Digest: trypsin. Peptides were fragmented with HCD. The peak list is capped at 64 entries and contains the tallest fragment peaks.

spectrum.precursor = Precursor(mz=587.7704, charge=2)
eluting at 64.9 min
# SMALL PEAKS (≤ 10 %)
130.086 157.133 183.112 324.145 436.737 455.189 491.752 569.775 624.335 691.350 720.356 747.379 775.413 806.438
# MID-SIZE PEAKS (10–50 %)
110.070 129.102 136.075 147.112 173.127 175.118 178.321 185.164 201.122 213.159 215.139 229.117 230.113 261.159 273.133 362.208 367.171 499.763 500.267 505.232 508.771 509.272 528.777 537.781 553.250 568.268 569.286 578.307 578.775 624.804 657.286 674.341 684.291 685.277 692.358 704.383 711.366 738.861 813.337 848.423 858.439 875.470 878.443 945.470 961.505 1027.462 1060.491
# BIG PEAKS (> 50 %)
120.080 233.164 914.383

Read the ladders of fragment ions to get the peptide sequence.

The precursor's neutral mass is 1173.526 Da, given m/z 587.7704 and charge 2+.

y-ion series, C-terminus onward, starting at 19.018 (water plus a proton):
y2 230.113: +211.095 = maybe N + P; order not shown
y3 367.171: +137.058 = H
y4 553.250: +186.079 = W
y5 684.291: +131.041 = M
y6 813.337: +129.046 = E
y7 914.383: +101.046 = T
y8 1027.462: +113.079 = L/I
The whole peptide (MH+) lies 147.07 above the last y ion, matching F

b ions: N-terminus first, starting mass one proton (1.007):
b2 261.159: +260.152 = maybe F + L/I; order not shown
b3 362.208: +101.049 = T

That gives FLTEMWH[211.095 Da]; these steps do not settle the rest. L stands for leucine or isoleucine, which have the same mass.

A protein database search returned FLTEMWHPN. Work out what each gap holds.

Gap 211.095 -> PN (211.096)
Its calculated mass is 1173.528 Da, and the precursor gives 1173.526.

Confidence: confident, 99%
Annotation: 233.164 = a2 | 914.383 = y7 | 120.080 = Imm-F | 230.113 = y2 | 261.159 = b2 | 684.291 = y5 | 110.070 = Imm-H | 367.171 = y3 | 813.337 = y6 | 553.250 = y4 | 505.232 = y8-18(2+) | 362.208 = b3 | 1027.462 = y8